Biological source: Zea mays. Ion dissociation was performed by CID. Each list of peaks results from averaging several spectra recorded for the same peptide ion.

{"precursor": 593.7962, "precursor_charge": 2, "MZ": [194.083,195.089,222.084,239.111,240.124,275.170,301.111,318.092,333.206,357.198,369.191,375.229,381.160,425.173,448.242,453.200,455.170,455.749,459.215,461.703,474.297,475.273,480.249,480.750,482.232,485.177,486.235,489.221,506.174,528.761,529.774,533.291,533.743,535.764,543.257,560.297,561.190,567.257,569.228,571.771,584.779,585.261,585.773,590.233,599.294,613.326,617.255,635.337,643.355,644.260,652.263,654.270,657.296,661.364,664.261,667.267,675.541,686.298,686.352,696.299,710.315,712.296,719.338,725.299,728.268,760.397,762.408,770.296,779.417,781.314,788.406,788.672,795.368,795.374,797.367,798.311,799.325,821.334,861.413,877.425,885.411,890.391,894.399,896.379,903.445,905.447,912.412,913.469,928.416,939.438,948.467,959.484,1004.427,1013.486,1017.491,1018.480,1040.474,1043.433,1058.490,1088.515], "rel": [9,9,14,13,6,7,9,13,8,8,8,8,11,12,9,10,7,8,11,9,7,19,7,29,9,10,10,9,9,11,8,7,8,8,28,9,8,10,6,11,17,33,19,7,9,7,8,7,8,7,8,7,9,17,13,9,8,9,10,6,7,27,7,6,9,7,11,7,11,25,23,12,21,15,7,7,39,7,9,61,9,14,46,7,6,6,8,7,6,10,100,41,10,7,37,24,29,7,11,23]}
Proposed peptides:
- THADTWSIQK	confident, 99%
PTMs: none
Chemical formula: C52H79N15O17
Theoretical neutral mass: 1185.5778 Da
Matched intensity: 35%
Bonds covered: 9 of 9
Stretches of unproven order: none
Labelled peaks:
239.111: b2
275.170: y2
425.173: b4
475.273: y4
543.257: y9 2+
584.779: prec-H2O 2+
643.355: y5-H2O
661.364: y5
712.296: b6
762.408: y6
781.314: b7-H2O
799.325: b7
877.425: y7
894.399: b8-H2O
912.412: b8
948.467: y8
1040.474: b9